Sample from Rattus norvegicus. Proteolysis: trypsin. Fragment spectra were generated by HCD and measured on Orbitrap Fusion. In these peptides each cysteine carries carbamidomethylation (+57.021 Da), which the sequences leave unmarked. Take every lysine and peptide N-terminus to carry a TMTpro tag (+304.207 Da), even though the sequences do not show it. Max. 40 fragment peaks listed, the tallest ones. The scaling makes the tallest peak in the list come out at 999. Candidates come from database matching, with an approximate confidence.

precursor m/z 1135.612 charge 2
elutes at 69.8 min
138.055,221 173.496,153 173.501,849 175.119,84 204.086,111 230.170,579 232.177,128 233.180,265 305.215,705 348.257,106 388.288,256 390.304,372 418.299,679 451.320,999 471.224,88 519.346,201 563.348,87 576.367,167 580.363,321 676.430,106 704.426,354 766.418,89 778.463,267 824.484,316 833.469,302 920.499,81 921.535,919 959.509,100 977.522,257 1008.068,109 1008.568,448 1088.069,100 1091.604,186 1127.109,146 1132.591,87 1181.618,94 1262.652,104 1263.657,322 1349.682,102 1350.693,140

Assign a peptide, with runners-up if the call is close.
LTGQESGLGDSPPFEK
P(correct): 99%
Not ruled out: n/a

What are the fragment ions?
y1 +K 451.320, y2 +E 580.363, y4 +PF 824.484, y5 +P 921.535, y6 +S 1008.568, b1 +L 418.299, b2 +T 519.346, b3 +G 576.367, b4 +Q 704.426, b5 +E 833.469, b6 +S 920.499, b7 +G 977.522, b10 +LGD 1262.652, b11 +S 1349.682, b7-H2O 959.509, a1 390.304, a4 676.430, internal PPFE 471.224, intact tag 305.215, b11 13C 1350.693